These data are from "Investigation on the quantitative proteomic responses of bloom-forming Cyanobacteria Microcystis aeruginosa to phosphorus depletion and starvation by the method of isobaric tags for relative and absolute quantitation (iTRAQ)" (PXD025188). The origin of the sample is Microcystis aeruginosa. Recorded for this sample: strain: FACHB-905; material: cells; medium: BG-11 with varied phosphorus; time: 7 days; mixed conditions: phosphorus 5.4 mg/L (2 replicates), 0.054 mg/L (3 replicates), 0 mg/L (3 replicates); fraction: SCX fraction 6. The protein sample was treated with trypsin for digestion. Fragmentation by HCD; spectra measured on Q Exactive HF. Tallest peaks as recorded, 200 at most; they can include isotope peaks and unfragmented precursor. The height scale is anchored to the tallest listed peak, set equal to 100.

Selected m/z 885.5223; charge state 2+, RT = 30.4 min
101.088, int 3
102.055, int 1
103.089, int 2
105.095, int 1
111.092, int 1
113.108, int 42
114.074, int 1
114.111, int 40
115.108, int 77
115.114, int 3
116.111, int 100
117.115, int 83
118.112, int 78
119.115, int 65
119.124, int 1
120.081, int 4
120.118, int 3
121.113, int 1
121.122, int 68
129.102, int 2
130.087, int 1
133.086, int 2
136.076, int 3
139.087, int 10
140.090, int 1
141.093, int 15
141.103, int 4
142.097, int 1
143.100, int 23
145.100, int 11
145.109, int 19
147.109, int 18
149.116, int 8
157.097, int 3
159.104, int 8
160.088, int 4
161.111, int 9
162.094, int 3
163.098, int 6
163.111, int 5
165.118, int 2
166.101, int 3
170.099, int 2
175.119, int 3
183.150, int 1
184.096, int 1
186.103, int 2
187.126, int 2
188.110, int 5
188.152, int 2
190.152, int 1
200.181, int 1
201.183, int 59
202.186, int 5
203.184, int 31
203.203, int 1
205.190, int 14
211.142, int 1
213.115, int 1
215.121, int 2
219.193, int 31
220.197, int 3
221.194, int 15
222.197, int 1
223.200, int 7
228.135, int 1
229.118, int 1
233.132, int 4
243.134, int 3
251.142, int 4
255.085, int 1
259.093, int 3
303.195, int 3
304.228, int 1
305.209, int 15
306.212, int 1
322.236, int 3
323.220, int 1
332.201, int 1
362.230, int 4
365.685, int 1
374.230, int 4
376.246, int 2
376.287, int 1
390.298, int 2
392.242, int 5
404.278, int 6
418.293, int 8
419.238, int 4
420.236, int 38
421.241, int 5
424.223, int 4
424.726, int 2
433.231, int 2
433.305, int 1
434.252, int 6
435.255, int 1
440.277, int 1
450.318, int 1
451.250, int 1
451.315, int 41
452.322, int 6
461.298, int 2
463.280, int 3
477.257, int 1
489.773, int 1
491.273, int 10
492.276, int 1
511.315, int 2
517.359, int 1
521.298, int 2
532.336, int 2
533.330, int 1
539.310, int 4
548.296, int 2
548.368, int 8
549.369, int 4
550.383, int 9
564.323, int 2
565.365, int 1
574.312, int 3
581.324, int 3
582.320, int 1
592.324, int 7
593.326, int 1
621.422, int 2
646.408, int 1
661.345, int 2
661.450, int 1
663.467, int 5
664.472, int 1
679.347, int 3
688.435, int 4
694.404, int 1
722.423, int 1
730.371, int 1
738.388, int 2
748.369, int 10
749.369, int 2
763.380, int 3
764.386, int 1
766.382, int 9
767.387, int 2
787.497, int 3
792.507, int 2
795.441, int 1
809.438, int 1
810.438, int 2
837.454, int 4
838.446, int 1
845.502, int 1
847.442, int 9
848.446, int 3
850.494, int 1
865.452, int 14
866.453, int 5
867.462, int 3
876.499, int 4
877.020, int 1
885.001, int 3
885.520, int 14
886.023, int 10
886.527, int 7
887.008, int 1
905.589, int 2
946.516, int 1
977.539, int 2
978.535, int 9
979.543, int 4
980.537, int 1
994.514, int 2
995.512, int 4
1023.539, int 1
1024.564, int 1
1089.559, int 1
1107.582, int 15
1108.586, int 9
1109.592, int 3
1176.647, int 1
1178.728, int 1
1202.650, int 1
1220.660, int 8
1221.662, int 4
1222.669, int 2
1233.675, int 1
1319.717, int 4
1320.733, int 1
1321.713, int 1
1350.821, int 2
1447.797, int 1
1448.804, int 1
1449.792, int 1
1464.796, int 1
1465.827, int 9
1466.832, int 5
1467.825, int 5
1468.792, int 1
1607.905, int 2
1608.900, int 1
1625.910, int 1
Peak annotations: y1 +K(itraq8) = 451.32; y2 +V = 550.38; y3 +L = 663.47; y4 +E = 792.51; y5 +I = 905.59; y8 +SSV = 1178.73; b1 +(itraq8)-D = 420.24; b2 +A = 491.27; b3 +T = 592.32; b4 +S = 679.35; b5 +S = 766.38; b6 +V = 865.45; b7 +I = 978.54; b8 +E = 1107.58; b9 +L = 1220.66; b10 +V = 1319.72; y1-H2O = 433.31; b3-H2O = 574.31; b4-H2O = 661.35; b5-H2O = 748.37; b6-H2O = 847.44; b8-H2O = 1089.56; b9-H2O = 1202.65; a1 = 392.24; a2 = 463.28; a3 = 564.32; a5 = 738.39; a6 = 837.45; prec++ = 885.52; immonium E = 102.06; whole tag = 305.21; reporter = 113.11; reporter = 114.11; reporter = 115.11; reporter = 115.11; reporter = 116.11; reporter = 117.12; reporter = 118.11; reporter = 119.12; reporter = 120.12; reporter = 121.11; reporter = 121.12; whole tag iso1 = 306.21; b1 iso1 = 421.24; y1 iso1 = 452.32; b2 iso1 = 492.28; b3 iso1 = 593.33; y3 iso1 = 664.47; b5-H2O iso1 = 749.37; b5 iso1 = 767.39; b6-H2O iso1 = 848.45; b6 iso1 = 866.45; b6 iso2 = 867.46; prec++ iso1 = 886.02; prec++ iso2 = 886.53; b7 iso1 = 979.54; b8 iso1 = 1108.59; b8 iso2 = 1109.59; b9 iso1 = 1221.66; b9 iso2 = 1222.67
Peptide call: (itraq8)-DATSSVIELVK(itraq8)
Confidence in the match: very strong
Runners-up: none
Precursor mass error: -5.4 ppm
Share of listed intensity explained: 61%
Taxon: Microcystis aeruginosa
Precursor neutral mass: 1769.030 Da
Order not shown by the fragments: none